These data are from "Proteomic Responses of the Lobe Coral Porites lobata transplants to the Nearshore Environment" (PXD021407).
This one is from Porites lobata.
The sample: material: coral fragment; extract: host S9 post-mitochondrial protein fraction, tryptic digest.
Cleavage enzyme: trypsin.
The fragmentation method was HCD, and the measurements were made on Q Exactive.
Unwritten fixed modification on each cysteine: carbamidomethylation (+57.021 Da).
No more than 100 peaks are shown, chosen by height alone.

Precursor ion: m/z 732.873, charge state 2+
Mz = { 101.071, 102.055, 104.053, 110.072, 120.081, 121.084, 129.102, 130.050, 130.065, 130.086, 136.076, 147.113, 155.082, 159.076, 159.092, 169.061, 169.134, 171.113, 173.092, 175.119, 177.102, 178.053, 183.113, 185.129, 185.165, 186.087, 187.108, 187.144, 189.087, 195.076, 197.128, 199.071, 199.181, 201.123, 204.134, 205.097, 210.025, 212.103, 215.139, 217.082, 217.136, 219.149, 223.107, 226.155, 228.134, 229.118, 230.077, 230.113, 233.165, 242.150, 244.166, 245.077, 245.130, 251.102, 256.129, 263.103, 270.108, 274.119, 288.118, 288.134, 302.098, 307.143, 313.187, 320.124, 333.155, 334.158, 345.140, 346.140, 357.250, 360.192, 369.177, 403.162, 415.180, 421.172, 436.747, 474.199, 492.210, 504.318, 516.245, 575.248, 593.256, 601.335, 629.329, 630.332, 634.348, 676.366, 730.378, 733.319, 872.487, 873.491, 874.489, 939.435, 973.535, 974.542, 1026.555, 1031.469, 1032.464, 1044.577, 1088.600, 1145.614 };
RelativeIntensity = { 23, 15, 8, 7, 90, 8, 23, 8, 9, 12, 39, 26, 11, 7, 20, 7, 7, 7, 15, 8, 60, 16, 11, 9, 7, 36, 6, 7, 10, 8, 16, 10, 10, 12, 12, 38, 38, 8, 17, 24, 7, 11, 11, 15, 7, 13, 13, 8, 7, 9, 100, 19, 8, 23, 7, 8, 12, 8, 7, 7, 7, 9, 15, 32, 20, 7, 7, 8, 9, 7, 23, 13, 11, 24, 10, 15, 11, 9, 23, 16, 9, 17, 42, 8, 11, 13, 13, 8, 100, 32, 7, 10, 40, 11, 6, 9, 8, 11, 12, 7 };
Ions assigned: 147.113 is y1+ +K, 244.166 is y2+ +P, 357.250 is y3+ +I, 504.318 is y4+ +F, 676.366 is y6+ +GD, 872.487 is y8+ +PV, 436.747 is y8++, 973.535 is y9+ +T, 1044.577 is y10+ +A, 1145.614 is y11+ +T, 205.097 is b2+ +GF, 320.124 is b3+ +D, 421.172 is b4+ +T, 492.210 is b5+ +A, 593.256 is b6+ +T, 129.102 is y1-H2O+, 130.086 is y1-NH3+, 226.155 is y2-H2O+, 601.335 is y5-H2O+, 1026.555 is y10-H2O+, 403.162 is b4-H2O+, 474.199 is b5-H2O+, 575.248 is b6-H2O+, 177.102 is a2+, 155.082 is int. TA-H2O, 169.134 is int. PV-CO, 173.092 is int. TA, 189.087 is int. DT-CO, 197.128 is int. PV, 199.071 is int. DT-H2O, 217.082 is int. DT, 263.103 is int. FD, 270.108 is int. DTA-H2O, 288.118 is int. DTA, 369.177 is int. PVGD, 516.245 is int. PVGDF, 629.329 is int. PVGDFI, 120.081 is imm F, 121.084 is imm F isotope, 630.332 is int. PVGDFI isotope, 873.491 is y8+ isotope, 874.489 is y8+ 2nd isotope, 974.542 is y9+ isotope
Best match: GFDTATPVGDFIPK - firm, 99%
Elemental formula: C68H101N15O21
Calculated mass: 1463.7296 Da
Share of listed intensity explained: 59%
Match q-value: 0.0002
Protein match: oxaloacetate tautomerase (PLOB_00032014, A0ABN8NXC4)
Location: 125-138
Organism: Porites lobata
Order taken from the database: G1-F2, P7-V8, G9-D10